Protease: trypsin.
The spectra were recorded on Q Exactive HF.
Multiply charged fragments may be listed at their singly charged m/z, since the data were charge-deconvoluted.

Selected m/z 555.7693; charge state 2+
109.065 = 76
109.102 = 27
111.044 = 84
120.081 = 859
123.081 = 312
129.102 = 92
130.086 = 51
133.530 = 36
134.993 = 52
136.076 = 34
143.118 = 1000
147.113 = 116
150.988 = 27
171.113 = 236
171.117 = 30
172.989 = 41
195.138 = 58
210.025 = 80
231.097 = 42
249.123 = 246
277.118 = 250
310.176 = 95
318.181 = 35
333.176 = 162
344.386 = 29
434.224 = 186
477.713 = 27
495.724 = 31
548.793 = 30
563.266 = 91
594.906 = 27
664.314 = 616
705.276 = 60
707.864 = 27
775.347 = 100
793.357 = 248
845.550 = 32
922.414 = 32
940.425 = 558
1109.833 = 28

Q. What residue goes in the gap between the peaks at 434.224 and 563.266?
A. Observed difference: 129.042. Matching residue: glutamate (E). Residue mass: 129.043.

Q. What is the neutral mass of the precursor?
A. With 1.00728 as the proton mass, (m/z − 1.00728) × 2 = 1109.524 Da.

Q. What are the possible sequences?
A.
  GIFETETGEK (0.99)

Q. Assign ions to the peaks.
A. 120.08 is imm(F), 129.10 is y1-H2O, 130.09 is y1-NH3, 143.12 is a2, 147.11 is y1, 171.11 is b2, 231.10 is internal ET, 249.12 is internal FE-CO, 277.12 is internal FE, 318.18 is b3, 333.18 is y3, 434.22 is y4, 563.27 is y5, 664.31 is y6, 775.35 is y7-H2O, 793.36 is y7, 922.41 is y8-H2O, 940.43 is y8

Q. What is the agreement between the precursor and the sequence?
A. 0.0 ppm, based on a calculated m/z of 555.7693.